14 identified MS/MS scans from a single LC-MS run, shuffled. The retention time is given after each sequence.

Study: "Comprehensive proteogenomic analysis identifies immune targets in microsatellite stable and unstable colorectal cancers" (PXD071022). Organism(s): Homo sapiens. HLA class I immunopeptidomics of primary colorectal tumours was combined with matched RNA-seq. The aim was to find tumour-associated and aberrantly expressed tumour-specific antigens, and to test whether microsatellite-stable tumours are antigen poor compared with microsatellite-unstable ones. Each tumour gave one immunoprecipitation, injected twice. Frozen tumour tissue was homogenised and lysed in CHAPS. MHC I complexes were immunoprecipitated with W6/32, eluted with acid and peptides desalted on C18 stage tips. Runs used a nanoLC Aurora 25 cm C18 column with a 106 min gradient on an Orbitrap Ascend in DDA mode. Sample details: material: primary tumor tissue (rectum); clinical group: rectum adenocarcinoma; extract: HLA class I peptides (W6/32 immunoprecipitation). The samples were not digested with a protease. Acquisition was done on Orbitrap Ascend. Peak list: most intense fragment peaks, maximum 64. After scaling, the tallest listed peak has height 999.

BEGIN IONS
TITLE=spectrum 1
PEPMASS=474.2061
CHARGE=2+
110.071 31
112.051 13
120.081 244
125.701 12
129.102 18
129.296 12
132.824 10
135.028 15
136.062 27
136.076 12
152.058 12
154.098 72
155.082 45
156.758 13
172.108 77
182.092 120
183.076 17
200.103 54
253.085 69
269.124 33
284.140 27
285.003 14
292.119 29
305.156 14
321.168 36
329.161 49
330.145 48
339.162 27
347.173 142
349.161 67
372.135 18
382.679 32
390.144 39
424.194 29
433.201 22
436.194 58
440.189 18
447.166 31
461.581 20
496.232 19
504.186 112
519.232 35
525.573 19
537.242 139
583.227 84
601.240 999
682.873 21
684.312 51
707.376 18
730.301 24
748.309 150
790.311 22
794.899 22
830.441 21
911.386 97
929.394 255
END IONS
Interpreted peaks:
mz,ion
253.085,y2+
390.144,y3+
447.166,y4+
504.186,y5+
601.240,y6+
748.309,y7+
200.103,b2+
347.173,b3+
372.135,y3-H2O+
440.189,y5-CH4SO+
537.242,y6-CH4SO+
583.227,y6-H2O+
292.119,y6-H2O++
684.312,y7-CH4SO+
730.301,y7-H2O+
182.092,b2-H2O+
183.076,b2-NH3+
329.161,b3-H2O+
330.145,b3-NH3+
339.162,b7-H2O++
382.679,b8-H2O++
172.108,a2+
155.082,PG internal
349.161,PGGH internal
436.194,PGGHS internal
110.071,immonium H
120.081,immonium F
ID: QAFPGGHSM[Oxidation]
Estimated probability: 99%
Elution time: 25.1 minutes

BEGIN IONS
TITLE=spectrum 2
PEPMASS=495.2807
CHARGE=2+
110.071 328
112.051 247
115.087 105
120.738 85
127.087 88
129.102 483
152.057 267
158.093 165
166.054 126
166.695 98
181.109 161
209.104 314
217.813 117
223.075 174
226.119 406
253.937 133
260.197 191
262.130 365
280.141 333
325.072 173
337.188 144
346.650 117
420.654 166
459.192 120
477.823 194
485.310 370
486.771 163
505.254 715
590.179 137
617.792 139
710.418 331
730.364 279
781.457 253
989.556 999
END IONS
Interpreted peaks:
mz,ion
260.197,y2+
485.310,y4+
710.418,y6+
781.457,y7+
209.104,b2+
280.141,b3+
505.254,b5+
730.364,b7+
262.130,b3-H2O+
181.109,a2+
486.771,precursor-NH3++
989.556,precursor+
226.119,PQ internal
110.071,immonium H
ID: HAAPQPQKL
Estimated probability: 99%
Elution time: 22.4 minutes

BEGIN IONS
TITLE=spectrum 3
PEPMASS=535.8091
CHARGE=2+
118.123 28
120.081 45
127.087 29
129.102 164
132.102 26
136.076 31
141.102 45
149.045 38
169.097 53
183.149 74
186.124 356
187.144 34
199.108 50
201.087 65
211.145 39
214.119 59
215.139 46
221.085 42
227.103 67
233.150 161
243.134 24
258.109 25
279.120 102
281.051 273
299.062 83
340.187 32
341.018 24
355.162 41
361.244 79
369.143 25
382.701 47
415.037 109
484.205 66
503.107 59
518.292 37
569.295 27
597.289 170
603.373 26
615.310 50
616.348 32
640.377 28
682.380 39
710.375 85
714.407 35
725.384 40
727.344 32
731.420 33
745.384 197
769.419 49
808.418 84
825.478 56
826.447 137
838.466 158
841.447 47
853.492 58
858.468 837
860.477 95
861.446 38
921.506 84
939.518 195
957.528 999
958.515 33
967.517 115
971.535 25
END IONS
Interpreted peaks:
mz,ion
132.102,y1+
233.150,y2+
361.244,y3+
603.373,y5+
860.477,y7+
957.528,y8+
211.145,b2+
340.187,b3+
597.289,b5+
710.375,b6+
838.466,b7+
939.518,b8+
215.139,y2-H2O+
714.407,y6-NH3+
921.506,b8-H2O+
183.149,a2+
569.295,a5+
682.380,a6+
355.162,PEQ internal
484.205,PEQE internal
725.384,PEQEIK internal
ID: LPEQEIKTL
Estimated probability: 99%
Elution time: 61.4 minutes

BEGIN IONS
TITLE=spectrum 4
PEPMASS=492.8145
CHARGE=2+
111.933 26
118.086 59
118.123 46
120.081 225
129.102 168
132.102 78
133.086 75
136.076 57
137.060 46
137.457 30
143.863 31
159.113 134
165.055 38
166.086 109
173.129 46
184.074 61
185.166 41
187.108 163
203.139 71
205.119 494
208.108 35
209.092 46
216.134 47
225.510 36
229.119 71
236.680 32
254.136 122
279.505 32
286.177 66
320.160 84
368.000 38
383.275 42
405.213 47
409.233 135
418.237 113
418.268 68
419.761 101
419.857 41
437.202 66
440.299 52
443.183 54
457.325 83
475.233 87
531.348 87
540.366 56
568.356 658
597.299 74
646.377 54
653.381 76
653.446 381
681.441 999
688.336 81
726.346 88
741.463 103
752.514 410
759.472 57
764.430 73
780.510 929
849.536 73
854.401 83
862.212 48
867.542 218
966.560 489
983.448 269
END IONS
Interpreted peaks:
mz,ion
118.086,y1+
205.119,y2+
759.472,y7+
681.441,b6+
780.510,b7+
867.542,b8+
187.108,y2-H2O+
286.177,y3-H2O+
741.463,y7-H2O+
419.761,y8-H2O++
849.536,b8-H2O+
653.446,a6+
752.514,a7+
ID: KPIVRSVSV
Estimated probability: 95%
Elution time: 78.5 minutes

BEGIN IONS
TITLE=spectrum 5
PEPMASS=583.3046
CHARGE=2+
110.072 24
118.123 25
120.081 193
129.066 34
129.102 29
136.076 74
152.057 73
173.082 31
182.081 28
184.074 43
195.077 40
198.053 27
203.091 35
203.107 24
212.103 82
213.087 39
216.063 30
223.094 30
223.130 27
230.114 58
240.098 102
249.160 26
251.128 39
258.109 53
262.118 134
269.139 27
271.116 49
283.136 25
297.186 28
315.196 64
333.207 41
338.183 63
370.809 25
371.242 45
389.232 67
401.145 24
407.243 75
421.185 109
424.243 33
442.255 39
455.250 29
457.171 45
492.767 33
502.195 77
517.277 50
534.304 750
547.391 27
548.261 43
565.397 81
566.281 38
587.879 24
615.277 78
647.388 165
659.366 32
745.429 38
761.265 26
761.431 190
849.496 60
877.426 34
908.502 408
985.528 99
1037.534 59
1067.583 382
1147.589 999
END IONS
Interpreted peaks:
mz,ion
182.081,y1+
338.183,y2+
534.304,y4+
647.388,y5+
761.431,y6+
908.502,y7+
1037.534,y8+
258.109,b2+
492.767,b8++
517.277,y4-NH3+
240.098,b2-H2O+
502.195,b4-NH3+
615.277,b5-NH3+
230.114,a2+
262.118,FN internal
120.081,immonium F
136.076,immonium Y
ID: QEFNLPVRY
Estimated probability: 99%
Elution time: 83.8 minutes

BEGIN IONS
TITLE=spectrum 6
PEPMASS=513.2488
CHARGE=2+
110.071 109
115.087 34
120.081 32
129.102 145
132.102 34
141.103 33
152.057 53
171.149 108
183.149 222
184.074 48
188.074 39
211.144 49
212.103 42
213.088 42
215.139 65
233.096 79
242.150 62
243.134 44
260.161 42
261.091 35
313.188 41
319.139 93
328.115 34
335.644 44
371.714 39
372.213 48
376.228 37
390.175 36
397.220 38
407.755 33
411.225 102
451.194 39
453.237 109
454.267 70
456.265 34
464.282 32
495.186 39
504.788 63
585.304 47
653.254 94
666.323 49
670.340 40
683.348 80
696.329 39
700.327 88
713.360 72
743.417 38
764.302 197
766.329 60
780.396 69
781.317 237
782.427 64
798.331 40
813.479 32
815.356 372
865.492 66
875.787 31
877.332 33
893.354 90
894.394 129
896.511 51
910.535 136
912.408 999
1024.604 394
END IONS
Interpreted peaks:
mz,ion
132.102,y1+
260.161,y2+
397.220,y3+
585.304,y5+
700.327,y6+
815.356,y7+
912.408,y8+
211.144,b2+
894.394,b8+
242.150,y2-H2O+
243.134,y2-NH3+
798.331,y7-NH3+
183.149,a2+
328.115,PDD internal
653.254,PDDSTH internal
110.071,immonium H
ID: LPDDSTHQL
Estimated probability: 99%
Likely interfering peptide: NPNKTQPIL/2 at m/z 512.79, with b2+ 212.103, b6+ 683.348, b7+ 780.396, y7+ 813.479, y8+ 910.535
Elution time: 41.8 minutes

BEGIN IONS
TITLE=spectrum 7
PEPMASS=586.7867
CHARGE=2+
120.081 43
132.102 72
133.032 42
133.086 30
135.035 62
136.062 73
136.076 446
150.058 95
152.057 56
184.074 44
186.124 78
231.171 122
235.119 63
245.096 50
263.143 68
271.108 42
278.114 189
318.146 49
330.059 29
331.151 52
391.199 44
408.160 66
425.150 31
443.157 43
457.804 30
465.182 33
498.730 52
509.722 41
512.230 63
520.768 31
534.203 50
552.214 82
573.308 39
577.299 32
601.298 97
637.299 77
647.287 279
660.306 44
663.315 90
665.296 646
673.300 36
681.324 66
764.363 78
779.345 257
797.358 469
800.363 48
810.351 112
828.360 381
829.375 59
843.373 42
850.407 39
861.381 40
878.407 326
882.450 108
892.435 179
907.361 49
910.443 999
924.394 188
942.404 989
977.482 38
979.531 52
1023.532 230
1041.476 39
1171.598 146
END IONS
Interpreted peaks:
mz,ion
132.102,y1+
231.171,y2+
245.096,b2+
408.160,b3+
465.182,b4+
552.214,b5+
665.296,b6+
828.360,b7+
942.404,b8+
1041.476,b9+
534.203,b5-H2O+
601.298,b6-CH4SO+
647.287,b6-H2O+
764.363,b7-CH4SO+
810.351,b7-H2O+
878.407,b8-CH4SO+
924.394,b8-H2O+
637.299,a6+
800.363,a7+
278.114,YN internal
318.146,PYG internal
391.199,LYN internal
681.324,PYGSLY internal
136.076,immonium Y
ID: M[Oxidation]PYGSLYNVL
Estimated probability: 99%
Likely interfering peptide: HPNYLGDLIM/2 at m/z 586.79, with y1+ 150.058, b2+ 235.119, y2+ 263.143, b4+ 512.230, b7+ 797.358, b8+ 910.443, b9+ 1023.532
Elution time: 101.5 minutes

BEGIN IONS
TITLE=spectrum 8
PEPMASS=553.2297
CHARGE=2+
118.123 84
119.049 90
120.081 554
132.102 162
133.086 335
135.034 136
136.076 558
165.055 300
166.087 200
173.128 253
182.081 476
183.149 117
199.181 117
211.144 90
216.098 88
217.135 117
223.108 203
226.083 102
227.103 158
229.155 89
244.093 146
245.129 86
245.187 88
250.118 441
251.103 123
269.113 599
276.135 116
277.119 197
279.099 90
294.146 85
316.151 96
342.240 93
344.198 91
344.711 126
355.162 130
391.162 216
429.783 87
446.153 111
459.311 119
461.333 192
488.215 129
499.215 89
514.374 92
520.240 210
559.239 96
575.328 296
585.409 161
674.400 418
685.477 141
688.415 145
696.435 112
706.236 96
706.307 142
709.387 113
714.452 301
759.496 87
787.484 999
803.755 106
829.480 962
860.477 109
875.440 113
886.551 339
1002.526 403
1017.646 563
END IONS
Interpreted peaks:
mz,ion
182.081,y1+
269.113,y2+
244.093,b2+
446.153,b4+
559.239,b5+
706.307,b6+
251.103,y2-H2O+
226.083,b2-H2O+
216.098,a2+
316.151,SDL internal
120.081,immonium F
136.076,immonium Y
ID: NESDLFMSY
Estimated probability: 99%
Likely interfering peptide: NYDEALRLL/2 at m/z 553.80, with y1+ 132.102, y2+ 245.187, y4+ 514.374, y5+ 585.409, y6+ 714.452, y7+ 829.480
Elution time: 95.7 minutes

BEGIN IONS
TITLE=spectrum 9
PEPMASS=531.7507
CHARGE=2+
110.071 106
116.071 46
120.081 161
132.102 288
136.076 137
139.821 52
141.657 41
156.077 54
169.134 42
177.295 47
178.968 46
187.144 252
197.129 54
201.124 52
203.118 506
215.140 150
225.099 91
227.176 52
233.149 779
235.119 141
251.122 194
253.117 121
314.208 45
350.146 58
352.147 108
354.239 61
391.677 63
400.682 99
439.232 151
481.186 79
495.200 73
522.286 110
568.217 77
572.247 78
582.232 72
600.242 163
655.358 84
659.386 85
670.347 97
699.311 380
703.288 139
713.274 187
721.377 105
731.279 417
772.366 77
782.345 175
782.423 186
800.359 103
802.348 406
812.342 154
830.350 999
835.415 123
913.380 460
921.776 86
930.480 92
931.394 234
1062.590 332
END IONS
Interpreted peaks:
mz,ion
132.102,y1+
233.149,y2+
481.186,b4+
568.217,b5+
731.279,b6+
830.350,b7+
931.394,b8+
215.140,y2-H2O+
314.208,y3-H2O+
713.274,b6-H2O+
812.342,b7-H2O+
913.380,b8-H2O+
703.288,a6+
201.124,VT internal
225.099,HS internal
350.146,PDH internal
600.242,PDHSY internal
699.311,PDHSYV internal
110.071,immonium H
136.076,immonium Y
ID: MPDHSYVTI
Estimated probability: 99%
Elution time: 66.6 minutes

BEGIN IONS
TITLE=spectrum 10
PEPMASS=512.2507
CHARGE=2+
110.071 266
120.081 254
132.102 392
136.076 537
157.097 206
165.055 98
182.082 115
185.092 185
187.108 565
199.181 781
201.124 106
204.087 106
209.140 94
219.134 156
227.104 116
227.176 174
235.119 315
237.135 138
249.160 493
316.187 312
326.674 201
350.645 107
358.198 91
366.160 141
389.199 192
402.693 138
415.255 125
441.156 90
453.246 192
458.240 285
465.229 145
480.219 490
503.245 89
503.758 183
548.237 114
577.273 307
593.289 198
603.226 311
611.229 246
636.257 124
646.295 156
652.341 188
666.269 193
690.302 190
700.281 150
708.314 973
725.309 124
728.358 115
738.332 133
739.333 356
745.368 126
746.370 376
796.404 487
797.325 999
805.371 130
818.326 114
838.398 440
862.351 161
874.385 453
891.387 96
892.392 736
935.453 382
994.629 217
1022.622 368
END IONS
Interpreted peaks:
mz,ion
132.102,y1+
219.134,y2+
316.187,y3+
366.160,b3+
465.229,b4+
593.289,b5+
708.314,b6+
805.371,b7+
892.392,b8+
201.124,y2-H2O+
389.199,y7-H2O++
690.302,b6-H2O+
874.385,b8-H2O+
503.245,precursor-H2O++
480.219,HVQD internal
577.273,PHVQD internal
110.071,immonium H
ID: MPHVQDPSL
Estimated probability: 99%
Elution time: 59.4 minutes

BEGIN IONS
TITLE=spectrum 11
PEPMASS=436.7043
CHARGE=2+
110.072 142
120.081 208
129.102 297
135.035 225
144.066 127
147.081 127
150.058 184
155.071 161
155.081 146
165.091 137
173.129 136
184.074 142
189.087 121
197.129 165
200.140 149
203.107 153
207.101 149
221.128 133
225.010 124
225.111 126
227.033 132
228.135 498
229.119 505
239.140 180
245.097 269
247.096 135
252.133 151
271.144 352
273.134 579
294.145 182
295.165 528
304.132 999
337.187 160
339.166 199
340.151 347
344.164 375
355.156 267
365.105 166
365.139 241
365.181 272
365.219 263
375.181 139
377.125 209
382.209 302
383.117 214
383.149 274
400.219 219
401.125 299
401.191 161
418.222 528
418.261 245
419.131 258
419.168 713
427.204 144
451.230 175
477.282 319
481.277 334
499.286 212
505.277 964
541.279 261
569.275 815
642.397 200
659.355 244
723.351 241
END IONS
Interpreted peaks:
mz,ion
150.058,y1+
304.132,y3+
245.097,b2+
344.164,b3+
401.191,b4+
569.275,b6+
723.351,b8+
337.187,b4-CH4SO+
505.277,b6-CH4SO+
659.355,b8-CH4SO+
541.279,a6+
ID: M[Oxidation]PVGPAPGM
Estimated probability: 98%
Elution time: 47.2 minutes

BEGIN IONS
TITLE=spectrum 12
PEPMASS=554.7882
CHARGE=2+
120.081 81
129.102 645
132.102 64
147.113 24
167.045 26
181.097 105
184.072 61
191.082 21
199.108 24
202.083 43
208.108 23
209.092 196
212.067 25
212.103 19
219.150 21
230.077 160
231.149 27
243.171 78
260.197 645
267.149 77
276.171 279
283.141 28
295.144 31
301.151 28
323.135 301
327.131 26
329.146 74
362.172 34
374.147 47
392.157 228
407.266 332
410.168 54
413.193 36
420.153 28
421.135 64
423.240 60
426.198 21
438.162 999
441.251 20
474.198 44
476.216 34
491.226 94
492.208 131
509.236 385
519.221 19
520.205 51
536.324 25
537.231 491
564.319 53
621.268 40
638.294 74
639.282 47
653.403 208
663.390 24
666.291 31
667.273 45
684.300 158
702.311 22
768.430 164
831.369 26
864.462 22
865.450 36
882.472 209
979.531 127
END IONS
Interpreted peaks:
mz,ion
132.102,y1+
260.197,y2+
407.266,y3+
653.403,y5+
768.430,y6+
882.472,y7+
979.531,y8+
702.311,b6+
243.171,y2-NH3+
536.324,y4-H2O+
864.462,y7-H2O+
865.450,y7-NH3+
209.092,b2-H2O+
323.135,b3-H2O+
438.162,b4-H2O+
537.231,b5-H2O+
684.300,b6-H2O+
831.369,b7-H2O+
199.108,a2+
202.083,ND-CO internal
212.103,PN internal
230.077,ND internal
267.149,FF-CO internal
276.171,FK internal
295.144,FF internal
327.131,PND internal
329.146,NDV internal
362.172,DVF internal
423.240,FFK internal
426.198,PNDV internal
476.216,NDVF internal
120.081,immonium F
ID: EPNDVFFKL
Estimated probability: 99%
Elution time: 101.3 minutes

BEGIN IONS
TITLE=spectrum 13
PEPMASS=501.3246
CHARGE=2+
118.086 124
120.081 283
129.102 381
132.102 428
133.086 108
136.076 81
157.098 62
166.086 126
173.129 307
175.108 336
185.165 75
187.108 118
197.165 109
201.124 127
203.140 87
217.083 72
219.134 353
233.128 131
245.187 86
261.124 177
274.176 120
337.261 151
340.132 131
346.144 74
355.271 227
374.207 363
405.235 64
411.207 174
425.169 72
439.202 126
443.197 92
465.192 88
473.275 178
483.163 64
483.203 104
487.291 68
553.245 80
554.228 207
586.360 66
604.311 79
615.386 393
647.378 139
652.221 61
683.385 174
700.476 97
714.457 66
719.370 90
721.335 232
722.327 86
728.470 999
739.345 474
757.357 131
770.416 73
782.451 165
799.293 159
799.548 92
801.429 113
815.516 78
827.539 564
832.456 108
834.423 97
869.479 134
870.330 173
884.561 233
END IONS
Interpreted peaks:
mz,ion
118.086,y1+
175.108,y2+
274.176,y3+
647.378,y6+
355.271,b3+
615.386,b5+
728.470,b6+
827.539,b7+
884.561,b8+
157.098,y2-H2O+
337.261,b3-H2O+
700.476,a6+
799.548,a7+
374.207,LPY internal
473.275,PYIV internal
487.291,LLPY internal
136.076,immonium Y
ID: KLLPYIVGV
Estimated probability: 99%
Elution time: 101.3 minutes

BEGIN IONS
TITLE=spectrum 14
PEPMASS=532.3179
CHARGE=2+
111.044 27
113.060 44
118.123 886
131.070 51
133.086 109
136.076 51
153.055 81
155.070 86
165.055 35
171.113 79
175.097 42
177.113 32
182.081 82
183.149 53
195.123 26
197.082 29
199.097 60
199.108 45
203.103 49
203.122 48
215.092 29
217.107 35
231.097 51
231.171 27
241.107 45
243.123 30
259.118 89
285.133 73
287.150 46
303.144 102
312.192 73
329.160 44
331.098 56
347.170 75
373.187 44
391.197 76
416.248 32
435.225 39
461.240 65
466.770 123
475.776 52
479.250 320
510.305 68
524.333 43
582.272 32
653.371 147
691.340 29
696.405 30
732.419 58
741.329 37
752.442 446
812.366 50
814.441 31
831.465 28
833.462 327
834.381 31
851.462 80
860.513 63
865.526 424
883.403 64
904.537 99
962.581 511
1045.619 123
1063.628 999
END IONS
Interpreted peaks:
mz,ion
231.171,y2+
524.333,y4+
653.371,y5+
752.442,y6+
865.526,y7+
962.581,y8+
199.108,b2+
312.192,b3+
696.405,b6+
833.462,b7+
466.770,b8++
171.113,a2+
1063.628,precursor+
732.419,PIVERH internal
ID: TPIVERHVL
Estimated probability: 99%
Likely interfering peptide: TEMIHEAAY/2 at m/z 532.74, with y1+ 182.081, b2+ 231.097, b6+ 741.329, b7+ 812.366, y7+ 834.381, b8+ 883.403
Elution time: 48.3 minutes